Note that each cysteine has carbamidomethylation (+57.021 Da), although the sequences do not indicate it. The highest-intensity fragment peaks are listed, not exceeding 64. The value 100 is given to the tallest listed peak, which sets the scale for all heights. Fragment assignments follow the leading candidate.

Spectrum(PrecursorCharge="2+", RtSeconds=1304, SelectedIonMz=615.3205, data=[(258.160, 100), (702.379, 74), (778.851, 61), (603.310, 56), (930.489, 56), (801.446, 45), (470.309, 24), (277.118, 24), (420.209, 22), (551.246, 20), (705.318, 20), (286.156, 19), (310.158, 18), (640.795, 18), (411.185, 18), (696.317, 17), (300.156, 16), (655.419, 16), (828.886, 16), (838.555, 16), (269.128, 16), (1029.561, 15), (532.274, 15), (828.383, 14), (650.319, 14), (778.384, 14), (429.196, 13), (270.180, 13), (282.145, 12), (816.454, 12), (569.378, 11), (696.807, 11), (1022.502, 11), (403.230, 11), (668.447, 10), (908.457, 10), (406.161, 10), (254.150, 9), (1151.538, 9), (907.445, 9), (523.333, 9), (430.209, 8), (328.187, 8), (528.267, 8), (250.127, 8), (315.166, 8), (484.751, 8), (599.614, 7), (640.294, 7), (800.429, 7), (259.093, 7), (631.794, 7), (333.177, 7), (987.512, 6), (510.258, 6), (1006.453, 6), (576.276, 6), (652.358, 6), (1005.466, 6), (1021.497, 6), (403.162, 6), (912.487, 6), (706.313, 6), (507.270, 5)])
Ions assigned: 702.379 y6, 603.310 y5, 930.489 y8, 801.446 y7, 411.185 b4-H2O, 300.156 b3, 1029.561 y9, 532.274 y4, 429.196 b4, 270.180 int VVA, 282.145 b3-H2O, 403.230 y3, 328.187 int VEV, 528.267 b5, 510.258 b5-H2O, 912.487 y8-H2O
ID: EAVEVVAELDR
Confidence: 0.99
Mods: none; Calculated monoisotopic mass: 1228.6299 Da; Precursor error: -2.8 ppm; Bond coverage: 7 of 10; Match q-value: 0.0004; Order taken from the database: E1-A2, L9-R11
Probably co-isolated: WVFEEENEKVMSEGK (3+), giving 286.156 b2, 333.177 y3, 420.209 y4, 551.246 y5, 650.319 y6, 1021.497 y9

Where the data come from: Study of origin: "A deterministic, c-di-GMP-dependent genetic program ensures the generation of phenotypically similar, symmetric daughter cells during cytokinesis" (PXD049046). Species of origin: Myxococcus xanthus. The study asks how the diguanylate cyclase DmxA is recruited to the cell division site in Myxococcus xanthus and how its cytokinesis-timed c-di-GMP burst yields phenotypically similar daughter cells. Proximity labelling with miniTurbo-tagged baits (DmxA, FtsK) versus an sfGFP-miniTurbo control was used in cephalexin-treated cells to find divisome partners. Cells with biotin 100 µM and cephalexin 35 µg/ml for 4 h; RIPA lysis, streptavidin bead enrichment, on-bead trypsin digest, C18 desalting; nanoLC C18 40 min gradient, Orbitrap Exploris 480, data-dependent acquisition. Experimental condition: material: cells; treatment: biotin 100 µM and cephalexin 35 µg/ml; time: 4 h; medium: 1% CTT liquid medium; extract: streptavidin enrichment of biotinylated proteins, on-bead tryptic digest. Proteolytic enzyme: trypsin. The instrument was Orbitrap Exploris 480, and the fragmentation method was HCD.